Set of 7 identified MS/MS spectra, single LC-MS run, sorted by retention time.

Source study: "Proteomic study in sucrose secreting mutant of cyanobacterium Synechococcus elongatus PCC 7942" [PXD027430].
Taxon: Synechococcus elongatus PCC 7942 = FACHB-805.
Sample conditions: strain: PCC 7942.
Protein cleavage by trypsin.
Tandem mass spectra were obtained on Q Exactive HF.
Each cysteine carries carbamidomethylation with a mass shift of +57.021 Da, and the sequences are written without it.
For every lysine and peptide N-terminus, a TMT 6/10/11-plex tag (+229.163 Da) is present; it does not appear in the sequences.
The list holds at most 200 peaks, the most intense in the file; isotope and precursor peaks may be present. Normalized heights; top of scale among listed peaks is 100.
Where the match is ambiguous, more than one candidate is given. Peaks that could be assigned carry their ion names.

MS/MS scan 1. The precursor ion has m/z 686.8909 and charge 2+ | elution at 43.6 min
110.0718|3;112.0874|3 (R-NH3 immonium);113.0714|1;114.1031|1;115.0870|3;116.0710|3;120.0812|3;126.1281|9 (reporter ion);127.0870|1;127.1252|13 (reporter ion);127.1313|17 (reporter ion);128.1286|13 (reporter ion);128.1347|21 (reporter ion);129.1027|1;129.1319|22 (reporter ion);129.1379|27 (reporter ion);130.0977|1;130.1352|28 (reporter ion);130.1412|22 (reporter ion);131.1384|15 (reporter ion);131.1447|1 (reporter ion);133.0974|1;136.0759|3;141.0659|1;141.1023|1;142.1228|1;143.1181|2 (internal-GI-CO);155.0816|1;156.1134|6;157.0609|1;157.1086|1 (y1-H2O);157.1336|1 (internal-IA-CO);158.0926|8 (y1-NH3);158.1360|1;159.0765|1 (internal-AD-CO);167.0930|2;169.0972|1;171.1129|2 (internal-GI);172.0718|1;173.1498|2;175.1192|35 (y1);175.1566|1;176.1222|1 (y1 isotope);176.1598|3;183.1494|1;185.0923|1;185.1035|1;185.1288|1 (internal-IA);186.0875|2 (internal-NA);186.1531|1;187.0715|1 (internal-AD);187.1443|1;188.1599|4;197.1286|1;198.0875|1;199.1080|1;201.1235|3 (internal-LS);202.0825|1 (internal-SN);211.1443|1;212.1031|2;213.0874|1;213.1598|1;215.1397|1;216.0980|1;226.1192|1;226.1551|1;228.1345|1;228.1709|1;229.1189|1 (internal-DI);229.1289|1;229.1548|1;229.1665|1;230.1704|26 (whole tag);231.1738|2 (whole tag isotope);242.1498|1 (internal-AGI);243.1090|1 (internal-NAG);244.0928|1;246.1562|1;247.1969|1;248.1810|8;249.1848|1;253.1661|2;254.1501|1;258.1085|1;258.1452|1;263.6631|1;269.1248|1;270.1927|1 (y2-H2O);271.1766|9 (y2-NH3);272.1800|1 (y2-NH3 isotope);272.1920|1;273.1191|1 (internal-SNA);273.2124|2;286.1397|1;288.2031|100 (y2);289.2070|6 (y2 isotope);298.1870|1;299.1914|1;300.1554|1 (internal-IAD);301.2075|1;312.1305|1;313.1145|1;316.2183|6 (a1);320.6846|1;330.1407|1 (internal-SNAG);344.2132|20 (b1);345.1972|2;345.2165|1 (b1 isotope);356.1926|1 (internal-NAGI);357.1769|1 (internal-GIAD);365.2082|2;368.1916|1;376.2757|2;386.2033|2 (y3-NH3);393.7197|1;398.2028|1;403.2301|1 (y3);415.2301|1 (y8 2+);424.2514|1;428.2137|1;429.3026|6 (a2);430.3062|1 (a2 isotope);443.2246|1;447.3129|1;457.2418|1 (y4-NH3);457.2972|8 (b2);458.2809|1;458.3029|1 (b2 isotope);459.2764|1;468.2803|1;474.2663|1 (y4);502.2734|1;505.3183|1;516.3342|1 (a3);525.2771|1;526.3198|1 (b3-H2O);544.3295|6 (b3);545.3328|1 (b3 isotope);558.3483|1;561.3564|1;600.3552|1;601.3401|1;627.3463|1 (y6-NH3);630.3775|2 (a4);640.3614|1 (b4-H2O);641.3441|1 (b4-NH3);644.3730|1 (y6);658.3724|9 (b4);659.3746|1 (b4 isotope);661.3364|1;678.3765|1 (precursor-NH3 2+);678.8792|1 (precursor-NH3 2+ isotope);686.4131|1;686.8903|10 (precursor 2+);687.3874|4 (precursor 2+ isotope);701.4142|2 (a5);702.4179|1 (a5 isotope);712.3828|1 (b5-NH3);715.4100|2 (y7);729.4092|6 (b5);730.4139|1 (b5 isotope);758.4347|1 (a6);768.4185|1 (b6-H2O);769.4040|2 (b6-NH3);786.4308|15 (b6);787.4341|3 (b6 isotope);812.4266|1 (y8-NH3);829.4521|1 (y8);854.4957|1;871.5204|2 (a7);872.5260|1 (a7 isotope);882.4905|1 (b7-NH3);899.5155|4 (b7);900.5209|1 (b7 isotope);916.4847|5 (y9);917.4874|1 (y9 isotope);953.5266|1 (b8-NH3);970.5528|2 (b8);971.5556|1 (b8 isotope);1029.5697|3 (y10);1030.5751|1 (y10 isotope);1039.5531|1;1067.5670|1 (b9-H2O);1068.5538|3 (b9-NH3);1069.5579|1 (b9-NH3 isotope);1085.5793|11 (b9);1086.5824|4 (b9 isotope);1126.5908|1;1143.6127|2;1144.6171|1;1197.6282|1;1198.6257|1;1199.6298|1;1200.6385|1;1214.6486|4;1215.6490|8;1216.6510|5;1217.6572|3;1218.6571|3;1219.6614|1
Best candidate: NLSNAGIADIR
Estimated confidence: 99%
Error: -0.1 ppm; Protein: Small ribosomal subunit protein uS3 (rpsC, Q31L13); Order taken from the database: none

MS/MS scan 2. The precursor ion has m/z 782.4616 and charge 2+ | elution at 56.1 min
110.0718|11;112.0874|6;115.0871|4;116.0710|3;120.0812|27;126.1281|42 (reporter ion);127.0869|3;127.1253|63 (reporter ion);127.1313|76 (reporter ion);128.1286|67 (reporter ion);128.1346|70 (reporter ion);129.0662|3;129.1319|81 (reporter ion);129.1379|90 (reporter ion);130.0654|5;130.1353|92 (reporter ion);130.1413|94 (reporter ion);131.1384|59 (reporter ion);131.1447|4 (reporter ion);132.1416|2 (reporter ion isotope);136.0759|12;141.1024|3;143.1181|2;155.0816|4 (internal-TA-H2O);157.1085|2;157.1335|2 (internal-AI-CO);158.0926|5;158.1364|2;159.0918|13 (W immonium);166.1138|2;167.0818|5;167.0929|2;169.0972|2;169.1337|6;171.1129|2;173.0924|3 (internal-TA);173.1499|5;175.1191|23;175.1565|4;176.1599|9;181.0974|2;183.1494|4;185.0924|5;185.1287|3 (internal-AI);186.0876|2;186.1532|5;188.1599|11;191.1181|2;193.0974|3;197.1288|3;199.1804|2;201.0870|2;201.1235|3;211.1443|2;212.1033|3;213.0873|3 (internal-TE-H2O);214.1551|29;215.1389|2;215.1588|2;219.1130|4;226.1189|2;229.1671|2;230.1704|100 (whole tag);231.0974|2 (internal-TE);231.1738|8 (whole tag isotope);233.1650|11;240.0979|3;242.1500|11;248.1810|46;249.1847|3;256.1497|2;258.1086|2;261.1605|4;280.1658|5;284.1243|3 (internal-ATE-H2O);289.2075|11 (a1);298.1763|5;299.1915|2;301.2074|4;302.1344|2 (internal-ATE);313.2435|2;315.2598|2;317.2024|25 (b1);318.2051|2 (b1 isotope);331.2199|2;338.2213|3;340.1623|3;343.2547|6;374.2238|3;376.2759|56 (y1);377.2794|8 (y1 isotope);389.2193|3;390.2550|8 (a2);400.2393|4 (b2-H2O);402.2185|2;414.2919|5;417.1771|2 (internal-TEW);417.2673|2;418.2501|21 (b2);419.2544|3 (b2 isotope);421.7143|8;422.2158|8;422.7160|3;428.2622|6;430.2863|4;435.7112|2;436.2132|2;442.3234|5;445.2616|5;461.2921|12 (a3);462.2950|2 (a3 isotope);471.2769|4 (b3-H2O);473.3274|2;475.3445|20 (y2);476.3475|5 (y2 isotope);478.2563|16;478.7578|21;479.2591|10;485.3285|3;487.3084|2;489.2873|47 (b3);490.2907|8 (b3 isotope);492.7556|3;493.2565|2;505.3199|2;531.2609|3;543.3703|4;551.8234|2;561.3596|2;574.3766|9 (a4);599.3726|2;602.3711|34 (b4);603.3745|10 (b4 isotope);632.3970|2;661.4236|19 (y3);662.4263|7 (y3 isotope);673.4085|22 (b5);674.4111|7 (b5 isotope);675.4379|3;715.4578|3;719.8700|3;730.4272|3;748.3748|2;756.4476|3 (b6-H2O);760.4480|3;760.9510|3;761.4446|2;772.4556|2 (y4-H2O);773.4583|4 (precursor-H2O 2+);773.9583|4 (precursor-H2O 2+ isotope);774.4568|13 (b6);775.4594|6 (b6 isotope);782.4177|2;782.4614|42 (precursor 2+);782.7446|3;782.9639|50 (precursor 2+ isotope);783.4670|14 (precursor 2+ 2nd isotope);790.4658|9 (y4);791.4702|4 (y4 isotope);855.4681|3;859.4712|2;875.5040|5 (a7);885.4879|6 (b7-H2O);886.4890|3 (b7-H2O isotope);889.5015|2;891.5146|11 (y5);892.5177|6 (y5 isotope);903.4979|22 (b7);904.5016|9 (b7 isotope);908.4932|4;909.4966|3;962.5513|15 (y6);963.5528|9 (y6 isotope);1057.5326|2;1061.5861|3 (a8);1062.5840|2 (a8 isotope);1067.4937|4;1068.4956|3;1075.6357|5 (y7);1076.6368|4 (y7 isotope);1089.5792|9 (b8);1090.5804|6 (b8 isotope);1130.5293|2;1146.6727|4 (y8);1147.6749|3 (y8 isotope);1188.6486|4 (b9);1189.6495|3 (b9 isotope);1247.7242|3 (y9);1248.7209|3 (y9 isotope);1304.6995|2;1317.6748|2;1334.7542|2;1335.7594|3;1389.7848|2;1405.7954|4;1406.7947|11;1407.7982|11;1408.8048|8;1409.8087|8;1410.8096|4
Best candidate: STAIATEWVK
Estimated confidence: 99%
Error: +0.8 ppm; Protein: Carboxymethylenebutenolidase (Synpcc7942_0089, Q31S48); Order taken from the database: none

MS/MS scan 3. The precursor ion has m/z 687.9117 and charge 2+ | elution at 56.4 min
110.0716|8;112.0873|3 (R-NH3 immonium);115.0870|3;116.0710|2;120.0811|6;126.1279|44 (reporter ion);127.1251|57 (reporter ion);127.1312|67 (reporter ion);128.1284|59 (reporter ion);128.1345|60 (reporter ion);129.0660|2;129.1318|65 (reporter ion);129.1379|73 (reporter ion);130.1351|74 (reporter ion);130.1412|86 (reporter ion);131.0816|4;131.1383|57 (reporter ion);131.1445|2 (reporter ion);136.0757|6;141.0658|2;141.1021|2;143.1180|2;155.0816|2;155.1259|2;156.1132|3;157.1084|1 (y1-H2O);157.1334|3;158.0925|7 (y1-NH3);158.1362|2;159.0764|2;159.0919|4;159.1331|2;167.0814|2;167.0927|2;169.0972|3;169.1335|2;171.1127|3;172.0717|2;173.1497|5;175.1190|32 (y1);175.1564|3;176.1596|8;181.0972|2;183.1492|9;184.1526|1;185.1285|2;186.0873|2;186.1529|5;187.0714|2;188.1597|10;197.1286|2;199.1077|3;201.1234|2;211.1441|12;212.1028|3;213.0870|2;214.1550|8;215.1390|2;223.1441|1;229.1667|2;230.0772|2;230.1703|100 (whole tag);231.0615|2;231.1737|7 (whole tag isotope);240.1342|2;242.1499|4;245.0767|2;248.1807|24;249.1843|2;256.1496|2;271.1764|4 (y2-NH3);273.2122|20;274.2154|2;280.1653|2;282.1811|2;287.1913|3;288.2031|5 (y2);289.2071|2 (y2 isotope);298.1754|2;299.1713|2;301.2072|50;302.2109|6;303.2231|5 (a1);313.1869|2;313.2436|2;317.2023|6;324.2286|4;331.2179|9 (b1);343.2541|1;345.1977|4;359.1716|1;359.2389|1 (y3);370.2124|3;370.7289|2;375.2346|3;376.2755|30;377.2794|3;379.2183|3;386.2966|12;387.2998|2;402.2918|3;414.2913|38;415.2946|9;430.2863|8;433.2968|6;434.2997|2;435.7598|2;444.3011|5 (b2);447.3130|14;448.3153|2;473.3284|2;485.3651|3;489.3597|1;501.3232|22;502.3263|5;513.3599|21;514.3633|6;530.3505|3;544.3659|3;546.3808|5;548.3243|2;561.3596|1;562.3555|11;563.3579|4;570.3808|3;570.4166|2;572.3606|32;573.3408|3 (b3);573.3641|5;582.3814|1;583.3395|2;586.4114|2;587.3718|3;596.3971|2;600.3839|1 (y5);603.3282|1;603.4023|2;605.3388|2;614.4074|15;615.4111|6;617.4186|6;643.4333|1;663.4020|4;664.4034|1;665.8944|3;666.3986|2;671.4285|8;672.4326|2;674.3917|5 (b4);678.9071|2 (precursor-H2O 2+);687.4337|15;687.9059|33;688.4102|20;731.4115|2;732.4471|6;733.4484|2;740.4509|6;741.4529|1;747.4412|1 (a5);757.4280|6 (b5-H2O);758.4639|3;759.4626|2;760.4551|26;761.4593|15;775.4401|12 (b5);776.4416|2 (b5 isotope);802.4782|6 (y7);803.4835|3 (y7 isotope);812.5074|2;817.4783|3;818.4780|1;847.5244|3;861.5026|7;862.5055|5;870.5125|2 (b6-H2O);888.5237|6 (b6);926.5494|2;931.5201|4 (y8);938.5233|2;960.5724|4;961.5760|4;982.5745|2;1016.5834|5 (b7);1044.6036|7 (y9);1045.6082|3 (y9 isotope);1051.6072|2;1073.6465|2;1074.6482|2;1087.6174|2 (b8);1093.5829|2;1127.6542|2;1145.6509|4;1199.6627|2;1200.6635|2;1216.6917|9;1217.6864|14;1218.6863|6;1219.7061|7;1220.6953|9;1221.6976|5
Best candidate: TLETTIQALR
Estimated confidence: 90%
Error: +0.5 ppm; Protein: Chaperone protein ClpB 2 (clpB2, O34209); Order taken from the database: none
Further peaks fit a co-eluting peptide: AIVTPTWK (2+, m/z 687.43): y1 (376.28), b2 (414.29), b3 (513.36), y2 (562.36), b4 (614.41), y3 (663.40), y4 (760.46), b6 (812.51), y5 (861.50), y6 (960.57)

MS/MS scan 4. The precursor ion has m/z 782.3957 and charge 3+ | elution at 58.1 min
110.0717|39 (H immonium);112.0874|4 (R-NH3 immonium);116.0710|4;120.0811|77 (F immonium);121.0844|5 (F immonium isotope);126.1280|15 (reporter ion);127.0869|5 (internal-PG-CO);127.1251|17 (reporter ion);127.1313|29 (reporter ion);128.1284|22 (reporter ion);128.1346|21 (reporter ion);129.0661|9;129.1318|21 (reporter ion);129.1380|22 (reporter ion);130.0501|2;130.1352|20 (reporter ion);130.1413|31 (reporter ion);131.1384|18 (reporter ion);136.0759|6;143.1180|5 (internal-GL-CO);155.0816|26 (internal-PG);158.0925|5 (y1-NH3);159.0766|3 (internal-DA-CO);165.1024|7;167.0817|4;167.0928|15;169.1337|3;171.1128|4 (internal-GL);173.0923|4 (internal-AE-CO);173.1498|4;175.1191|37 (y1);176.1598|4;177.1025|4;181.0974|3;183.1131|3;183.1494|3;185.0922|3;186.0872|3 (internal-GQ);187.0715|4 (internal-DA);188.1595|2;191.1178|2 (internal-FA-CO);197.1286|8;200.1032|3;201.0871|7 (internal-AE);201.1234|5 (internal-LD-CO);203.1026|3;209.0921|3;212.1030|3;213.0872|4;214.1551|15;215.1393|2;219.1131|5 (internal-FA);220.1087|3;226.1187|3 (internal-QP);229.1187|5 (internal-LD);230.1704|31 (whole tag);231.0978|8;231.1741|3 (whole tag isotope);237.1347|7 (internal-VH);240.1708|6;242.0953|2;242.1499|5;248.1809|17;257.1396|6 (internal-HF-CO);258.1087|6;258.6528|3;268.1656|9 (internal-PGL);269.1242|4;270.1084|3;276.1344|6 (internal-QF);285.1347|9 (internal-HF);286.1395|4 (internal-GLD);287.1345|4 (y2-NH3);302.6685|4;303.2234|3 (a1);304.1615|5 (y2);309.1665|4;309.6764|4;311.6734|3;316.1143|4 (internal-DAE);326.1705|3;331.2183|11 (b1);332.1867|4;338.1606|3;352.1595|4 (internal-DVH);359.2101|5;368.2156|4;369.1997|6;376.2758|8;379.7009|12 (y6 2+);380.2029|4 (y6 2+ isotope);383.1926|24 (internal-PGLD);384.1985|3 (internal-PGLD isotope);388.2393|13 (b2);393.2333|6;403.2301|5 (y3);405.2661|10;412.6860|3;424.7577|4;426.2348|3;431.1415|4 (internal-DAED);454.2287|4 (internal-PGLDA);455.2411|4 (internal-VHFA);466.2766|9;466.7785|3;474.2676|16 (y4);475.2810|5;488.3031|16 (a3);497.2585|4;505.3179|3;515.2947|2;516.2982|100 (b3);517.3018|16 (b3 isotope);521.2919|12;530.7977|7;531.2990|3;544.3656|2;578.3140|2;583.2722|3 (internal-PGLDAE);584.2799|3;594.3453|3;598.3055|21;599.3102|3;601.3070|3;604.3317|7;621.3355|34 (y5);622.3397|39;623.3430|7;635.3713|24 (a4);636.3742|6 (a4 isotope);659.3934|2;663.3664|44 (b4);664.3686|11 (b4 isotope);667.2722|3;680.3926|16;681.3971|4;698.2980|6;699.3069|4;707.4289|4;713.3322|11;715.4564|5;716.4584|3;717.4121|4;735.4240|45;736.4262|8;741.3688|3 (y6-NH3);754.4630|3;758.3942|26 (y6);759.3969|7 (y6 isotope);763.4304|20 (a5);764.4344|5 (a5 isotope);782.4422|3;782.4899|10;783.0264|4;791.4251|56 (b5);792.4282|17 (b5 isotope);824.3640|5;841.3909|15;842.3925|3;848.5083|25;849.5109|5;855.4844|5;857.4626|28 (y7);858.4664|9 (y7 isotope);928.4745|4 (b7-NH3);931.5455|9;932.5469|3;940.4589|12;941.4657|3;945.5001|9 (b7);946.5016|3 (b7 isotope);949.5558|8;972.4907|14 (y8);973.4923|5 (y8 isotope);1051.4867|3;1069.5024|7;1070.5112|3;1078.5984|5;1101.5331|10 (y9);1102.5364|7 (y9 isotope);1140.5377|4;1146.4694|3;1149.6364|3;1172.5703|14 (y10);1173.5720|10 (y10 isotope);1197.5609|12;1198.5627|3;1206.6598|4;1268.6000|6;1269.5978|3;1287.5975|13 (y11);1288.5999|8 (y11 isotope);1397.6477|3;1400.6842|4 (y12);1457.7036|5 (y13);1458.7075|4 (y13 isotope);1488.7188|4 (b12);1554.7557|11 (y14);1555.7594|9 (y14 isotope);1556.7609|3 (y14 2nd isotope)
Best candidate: TGQFQPGLDAEDVHFAVER
Estimated confidence: 99%
Error: +0.1 ppm; Order taken from the database: none

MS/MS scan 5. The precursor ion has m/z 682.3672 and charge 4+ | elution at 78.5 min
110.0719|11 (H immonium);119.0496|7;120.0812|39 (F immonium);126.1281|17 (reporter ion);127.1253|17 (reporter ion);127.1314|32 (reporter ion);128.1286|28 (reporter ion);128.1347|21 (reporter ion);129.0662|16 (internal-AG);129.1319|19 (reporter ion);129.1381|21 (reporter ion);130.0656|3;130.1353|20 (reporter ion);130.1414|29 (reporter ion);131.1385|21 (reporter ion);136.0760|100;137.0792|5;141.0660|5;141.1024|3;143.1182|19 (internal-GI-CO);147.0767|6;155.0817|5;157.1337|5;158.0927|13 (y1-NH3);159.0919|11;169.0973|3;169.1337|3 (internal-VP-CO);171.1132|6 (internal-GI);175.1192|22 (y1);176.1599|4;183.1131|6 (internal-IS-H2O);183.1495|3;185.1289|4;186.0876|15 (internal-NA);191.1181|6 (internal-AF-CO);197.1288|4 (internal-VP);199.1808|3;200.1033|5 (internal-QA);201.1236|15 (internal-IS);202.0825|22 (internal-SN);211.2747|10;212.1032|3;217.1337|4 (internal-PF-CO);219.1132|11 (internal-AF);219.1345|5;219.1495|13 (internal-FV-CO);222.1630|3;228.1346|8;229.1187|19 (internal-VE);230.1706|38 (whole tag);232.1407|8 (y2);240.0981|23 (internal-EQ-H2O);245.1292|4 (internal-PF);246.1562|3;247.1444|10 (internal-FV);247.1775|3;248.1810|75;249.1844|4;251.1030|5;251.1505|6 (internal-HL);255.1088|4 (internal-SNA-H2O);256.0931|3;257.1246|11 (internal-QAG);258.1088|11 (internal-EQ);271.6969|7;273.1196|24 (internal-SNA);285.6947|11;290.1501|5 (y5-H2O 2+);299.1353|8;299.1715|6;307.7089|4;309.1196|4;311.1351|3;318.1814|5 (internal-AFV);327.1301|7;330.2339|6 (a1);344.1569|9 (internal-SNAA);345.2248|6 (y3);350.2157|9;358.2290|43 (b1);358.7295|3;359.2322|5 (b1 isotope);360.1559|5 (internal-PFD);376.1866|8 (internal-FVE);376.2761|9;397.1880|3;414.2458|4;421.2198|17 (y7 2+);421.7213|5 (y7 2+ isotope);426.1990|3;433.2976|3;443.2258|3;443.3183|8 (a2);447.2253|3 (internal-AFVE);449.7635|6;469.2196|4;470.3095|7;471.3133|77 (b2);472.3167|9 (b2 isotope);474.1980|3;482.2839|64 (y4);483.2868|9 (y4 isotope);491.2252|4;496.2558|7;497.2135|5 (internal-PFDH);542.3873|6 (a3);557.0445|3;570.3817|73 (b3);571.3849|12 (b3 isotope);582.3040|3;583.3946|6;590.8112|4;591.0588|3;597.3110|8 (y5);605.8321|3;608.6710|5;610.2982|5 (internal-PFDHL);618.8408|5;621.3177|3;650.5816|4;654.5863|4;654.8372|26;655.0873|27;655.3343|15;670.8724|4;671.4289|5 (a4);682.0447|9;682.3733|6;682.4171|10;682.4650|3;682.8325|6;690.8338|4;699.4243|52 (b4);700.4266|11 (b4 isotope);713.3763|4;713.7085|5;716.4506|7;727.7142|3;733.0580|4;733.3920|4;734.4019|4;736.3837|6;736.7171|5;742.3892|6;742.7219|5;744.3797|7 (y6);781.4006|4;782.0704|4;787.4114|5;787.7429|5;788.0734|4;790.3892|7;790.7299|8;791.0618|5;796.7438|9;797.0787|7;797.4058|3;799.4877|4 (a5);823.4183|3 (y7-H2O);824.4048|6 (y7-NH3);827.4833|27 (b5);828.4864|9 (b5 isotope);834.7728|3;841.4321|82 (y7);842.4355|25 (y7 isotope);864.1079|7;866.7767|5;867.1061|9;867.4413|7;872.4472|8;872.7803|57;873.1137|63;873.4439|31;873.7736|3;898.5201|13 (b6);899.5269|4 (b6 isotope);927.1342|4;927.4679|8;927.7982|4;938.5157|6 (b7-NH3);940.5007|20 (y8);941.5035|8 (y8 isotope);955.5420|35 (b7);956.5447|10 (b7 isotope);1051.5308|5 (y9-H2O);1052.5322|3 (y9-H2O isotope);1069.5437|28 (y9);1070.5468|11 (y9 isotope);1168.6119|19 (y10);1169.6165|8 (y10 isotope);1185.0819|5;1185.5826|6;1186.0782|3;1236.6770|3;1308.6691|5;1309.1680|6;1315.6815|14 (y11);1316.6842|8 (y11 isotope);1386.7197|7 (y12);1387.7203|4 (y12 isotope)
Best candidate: QLVEQAGISNAAFVEVPFDHLGR
Estimated confidence: 99%
Error: +0.2 ppm; Protein: Allophycocyanin, beta subunit (apcF, O50209); Order taken from the database: I8-A11

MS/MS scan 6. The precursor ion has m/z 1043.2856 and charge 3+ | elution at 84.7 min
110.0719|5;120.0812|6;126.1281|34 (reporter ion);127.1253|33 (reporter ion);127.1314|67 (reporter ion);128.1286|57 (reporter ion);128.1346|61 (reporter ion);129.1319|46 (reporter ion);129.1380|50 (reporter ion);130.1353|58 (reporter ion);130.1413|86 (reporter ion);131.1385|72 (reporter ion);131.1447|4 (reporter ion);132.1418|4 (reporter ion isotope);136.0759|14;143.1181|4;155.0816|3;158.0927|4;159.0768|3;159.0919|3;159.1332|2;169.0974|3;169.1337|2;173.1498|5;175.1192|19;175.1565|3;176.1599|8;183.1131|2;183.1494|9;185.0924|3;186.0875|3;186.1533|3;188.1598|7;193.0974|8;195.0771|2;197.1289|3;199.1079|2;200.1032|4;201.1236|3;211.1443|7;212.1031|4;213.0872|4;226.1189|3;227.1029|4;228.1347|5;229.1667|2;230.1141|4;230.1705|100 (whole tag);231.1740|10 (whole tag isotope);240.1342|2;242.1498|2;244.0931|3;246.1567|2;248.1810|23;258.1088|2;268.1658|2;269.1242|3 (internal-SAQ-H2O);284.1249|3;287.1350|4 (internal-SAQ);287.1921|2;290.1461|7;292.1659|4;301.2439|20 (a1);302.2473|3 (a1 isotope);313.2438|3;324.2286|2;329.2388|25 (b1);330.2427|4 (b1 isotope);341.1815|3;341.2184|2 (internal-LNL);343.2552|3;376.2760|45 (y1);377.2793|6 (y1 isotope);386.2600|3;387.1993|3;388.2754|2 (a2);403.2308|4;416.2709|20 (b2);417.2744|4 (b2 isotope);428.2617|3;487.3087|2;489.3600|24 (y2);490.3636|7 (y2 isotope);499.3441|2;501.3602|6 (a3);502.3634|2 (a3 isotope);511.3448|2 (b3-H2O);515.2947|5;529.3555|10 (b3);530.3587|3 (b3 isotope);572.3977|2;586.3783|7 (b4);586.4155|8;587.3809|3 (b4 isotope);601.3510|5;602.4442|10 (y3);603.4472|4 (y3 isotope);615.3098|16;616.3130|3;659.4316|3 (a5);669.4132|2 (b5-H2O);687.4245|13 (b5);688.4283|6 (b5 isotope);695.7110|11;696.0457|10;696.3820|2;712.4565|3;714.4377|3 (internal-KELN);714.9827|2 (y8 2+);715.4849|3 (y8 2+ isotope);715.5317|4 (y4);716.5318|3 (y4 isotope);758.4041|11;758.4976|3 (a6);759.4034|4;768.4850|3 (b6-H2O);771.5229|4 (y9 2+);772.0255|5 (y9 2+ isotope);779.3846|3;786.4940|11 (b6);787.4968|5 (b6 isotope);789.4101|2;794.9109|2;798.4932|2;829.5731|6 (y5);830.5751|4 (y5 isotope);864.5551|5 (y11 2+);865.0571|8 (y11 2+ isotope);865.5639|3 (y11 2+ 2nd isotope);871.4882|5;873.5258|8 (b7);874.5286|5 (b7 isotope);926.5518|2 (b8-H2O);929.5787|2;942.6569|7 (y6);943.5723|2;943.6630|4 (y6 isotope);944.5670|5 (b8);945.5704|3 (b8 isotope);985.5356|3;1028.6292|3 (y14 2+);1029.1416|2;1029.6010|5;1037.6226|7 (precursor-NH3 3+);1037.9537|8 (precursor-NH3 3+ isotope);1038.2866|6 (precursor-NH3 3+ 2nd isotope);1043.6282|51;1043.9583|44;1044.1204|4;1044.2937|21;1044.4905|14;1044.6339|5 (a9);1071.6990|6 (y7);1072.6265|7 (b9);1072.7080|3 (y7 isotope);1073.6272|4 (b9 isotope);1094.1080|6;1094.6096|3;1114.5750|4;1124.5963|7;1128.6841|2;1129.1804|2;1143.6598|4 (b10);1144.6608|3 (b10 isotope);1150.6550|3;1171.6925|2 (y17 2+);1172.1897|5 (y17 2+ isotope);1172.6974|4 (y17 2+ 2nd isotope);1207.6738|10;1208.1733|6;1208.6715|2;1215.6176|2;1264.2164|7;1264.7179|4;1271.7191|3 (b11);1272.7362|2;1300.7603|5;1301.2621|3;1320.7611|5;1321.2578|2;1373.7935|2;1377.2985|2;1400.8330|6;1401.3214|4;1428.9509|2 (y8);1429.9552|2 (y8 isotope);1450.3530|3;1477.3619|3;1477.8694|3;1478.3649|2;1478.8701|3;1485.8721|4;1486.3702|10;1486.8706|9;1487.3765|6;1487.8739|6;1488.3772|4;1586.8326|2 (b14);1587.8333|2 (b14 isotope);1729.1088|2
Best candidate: VSLGTVSAQAQEGELKELNLILK
Estimated confidence: 99%
Error: -3.9 ppm; Order taken from the database: G13-E14

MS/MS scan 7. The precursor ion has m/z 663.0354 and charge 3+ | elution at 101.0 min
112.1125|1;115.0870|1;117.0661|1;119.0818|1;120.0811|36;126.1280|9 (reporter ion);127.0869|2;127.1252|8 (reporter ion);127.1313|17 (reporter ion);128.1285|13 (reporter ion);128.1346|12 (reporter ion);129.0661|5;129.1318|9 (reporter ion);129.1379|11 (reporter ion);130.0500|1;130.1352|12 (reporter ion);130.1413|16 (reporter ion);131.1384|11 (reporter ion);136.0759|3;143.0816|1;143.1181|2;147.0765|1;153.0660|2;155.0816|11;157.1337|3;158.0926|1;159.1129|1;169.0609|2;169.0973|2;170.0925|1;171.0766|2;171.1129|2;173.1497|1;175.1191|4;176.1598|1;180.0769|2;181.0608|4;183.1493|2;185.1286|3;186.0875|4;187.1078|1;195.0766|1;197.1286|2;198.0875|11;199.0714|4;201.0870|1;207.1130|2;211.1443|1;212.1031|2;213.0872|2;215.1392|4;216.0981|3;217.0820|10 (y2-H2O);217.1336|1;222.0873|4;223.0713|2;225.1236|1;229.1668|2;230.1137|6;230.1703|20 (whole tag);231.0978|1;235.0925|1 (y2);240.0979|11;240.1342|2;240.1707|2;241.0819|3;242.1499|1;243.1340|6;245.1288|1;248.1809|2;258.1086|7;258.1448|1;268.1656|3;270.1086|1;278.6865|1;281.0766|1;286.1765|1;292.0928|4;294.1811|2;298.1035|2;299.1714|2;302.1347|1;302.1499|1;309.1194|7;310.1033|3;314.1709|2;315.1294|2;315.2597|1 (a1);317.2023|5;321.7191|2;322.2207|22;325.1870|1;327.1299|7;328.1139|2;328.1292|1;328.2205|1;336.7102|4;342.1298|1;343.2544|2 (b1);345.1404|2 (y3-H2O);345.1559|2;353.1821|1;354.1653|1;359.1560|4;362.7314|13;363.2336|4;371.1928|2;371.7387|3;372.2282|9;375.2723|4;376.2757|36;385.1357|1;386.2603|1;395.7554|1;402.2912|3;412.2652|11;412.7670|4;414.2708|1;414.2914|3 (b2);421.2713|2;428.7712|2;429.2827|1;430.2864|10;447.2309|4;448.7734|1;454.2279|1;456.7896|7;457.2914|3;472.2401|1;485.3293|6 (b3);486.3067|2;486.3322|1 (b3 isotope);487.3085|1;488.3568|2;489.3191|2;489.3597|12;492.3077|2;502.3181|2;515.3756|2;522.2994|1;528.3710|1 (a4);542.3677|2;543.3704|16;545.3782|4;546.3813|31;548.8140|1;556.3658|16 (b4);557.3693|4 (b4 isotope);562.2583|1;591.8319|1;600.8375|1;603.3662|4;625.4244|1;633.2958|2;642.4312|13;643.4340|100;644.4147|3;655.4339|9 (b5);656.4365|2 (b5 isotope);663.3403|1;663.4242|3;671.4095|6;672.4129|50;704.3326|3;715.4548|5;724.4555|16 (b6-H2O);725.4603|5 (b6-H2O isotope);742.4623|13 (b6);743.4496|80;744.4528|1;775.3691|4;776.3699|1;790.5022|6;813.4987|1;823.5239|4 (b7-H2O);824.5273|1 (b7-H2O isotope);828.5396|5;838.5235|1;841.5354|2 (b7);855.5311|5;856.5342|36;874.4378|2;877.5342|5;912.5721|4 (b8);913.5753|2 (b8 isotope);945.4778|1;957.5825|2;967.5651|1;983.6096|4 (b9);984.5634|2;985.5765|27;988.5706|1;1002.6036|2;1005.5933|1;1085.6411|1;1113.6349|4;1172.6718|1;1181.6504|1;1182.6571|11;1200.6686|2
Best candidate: IAAAVSVAALTQELGQES
Estimated confidence: 90%
Error: +0.4 ppm; Protein: Iron-sulfur cluster carrier protein (Synpcc7942_1105, Q31P84); Order taken from the database: L10-Q16, E17-S18